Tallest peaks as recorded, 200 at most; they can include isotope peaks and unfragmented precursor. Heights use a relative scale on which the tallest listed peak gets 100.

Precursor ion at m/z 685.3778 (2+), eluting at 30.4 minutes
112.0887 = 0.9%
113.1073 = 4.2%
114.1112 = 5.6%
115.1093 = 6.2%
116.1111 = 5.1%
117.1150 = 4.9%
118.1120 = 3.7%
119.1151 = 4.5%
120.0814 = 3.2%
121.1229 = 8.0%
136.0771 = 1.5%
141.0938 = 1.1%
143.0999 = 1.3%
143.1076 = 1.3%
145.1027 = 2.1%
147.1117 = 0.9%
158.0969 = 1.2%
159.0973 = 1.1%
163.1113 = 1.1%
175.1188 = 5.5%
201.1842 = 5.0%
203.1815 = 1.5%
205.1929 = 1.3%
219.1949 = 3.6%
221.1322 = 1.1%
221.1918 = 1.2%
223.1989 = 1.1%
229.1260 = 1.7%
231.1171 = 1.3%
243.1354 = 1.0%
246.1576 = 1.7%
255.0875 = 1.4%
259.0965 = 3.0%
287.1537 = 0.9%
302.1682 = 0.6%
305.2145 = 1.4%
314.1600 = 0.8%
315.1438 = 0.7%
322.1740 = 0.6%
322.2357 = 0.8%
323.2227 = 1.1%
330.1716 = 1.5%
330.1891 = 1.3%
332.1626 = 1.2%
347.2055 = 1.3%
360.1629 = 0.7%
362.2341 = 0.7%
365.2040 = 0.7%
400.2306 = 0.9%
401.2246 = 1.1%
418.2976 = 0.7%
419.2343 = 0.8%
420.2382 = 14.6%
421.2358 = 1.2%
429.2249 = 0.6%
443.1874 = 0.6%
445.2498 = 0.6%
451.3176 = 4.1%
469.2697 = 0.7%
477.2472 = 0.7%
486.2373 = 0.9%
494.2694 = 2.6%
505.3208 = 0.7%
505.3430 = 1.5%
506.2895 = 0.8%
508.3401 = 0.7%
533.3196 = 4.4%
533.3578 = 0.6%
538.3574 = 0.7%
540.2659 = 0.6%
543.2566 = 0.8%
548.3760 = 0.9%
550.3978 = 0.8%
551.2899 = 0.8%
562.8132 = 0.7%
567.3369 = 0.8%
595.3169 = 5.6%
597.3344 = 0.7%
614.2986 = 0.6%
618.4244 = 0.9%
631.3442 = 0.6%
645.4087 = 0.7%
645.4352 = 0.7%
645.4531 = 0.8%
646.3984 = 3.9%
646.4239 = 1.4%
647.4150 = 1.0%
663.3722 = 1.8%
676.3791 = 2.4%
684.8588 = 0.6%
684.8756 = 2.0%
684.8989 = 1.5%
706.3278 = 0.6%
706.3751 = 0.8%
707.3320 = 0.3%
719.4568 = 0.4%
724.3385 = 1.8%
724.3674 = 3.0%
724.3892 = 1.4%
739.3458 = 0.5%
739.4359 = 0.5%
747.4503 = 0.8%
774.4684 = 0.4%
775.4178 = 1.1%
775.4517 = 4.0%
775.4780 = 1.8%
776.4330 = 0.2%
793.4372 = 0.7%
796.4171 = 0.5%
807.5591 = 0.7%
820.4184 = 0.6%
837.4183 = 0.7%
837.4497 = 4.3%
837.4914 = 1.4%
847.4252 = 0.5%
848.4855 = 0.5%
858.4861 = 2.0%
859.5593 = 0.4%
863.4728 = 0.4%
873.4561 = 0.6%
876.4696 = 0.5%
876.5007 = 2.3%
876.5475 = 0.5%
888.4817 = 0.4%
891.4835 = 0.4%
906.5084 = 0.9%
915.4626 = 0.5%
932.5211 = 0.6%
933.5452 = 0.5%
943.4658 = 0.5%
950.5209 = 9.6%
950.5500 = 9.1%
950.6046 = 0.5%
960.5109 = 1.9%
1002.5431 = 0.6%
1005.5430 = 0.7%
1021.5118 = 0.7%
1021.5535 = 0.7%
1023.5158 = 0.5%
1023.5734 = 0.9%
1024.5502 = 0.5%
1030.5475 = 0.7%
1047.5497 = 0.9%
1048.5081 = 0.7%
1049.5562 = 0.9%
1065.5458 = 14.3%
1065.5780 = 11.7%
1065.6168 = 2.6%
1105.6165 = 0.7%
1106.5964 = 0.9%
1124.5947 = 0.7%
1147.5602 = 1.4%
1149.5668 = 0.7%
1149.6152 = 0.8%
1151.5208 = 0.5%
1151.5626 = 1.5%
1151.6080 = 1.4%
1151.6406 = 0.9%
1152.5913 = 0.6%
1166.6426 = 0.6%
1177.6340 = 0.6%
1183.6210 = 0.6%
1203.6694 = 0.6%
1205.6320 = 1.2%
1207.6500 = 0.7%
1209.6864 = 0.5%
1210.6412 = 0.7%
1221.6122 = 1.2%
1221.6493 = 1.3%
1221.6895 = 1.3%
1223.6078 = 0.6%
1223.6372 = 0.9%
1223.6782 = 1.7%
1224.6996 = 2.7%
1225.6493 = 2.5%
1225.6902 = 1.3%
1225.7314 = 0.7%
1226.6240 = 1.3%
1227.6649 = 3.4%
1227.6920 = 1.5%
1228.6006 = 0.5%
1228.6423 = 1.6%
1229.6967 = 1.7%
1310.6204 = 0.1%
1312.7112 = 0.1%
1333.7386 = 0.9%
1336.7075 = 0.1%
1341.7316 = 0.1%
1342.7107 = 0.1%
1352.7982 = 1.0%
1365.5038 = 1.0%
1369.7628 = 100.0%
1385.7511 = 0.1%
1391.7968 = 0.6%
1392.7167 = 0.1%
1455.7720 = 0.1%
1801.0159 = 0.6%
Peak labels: 1369.7628 (parent), 420.2382 (b1), 950.5209 (y8), 121.1229 (tag reporter), 115.1093 (tag reporter), 114.1112 (tag reporter), 595.3169 (y5), 175.1188 (y1), 116.1111 (tag reporter), 117.1150 (tag reporter), 119.1151 (tag reporter), 533.3196 (b2), 837.4497 (y7), 113.1073 (tag reporter), 775.4517 (b4), 646.3984 (b3), 118.1120 (tag reporter), 724.3674 (y6), 494.2694 (y4), 676.3791 (parent-H2O^2), 876.5007 (b5), 858.4861 (b5-H2O), 246.1576 (y2), 229.1260 (y2-NH3), 330.1716 (y3-NH3), 305.2145 (intact tag), 347.2055 (y3), 1023.5734 (b6), 1106.5964 (b7-H2O), 618.4244 (a3), 419.2343 (y7^2), 747.4503 (a4), 505.3208 (a2), 477.2472 (y4-NH3), 1005.5430 (b6-H2O), 1124.5947 (b7), 820.4184 (y7-NH3), 932.5211 (y8-H2O), 1177.6340 (b8-H2O)
Best match: [+304.2054]-DLLETFTAR [near certain, 99%]
Mods: an iTRAQ 8-plex tag on the N-terminus; Molecular formula: C54[13C]7H100N15[15N]O19; Calculated monoisotopic mass: 1368.7556 Da; Matched intensity: 54%; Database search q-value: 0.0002; Neutral mass: 1368.741 Da

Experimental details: Biological source: Arachis hypogaea. Recorded for this sample: run type: fraction series; material: shell; extract: high-pH reversed-phase peptide fraction; itraq channels: mixed treatment conditions. Digestion enzyme: trypsin. Tandem mass spectra were obtained on TripleTOF 5600.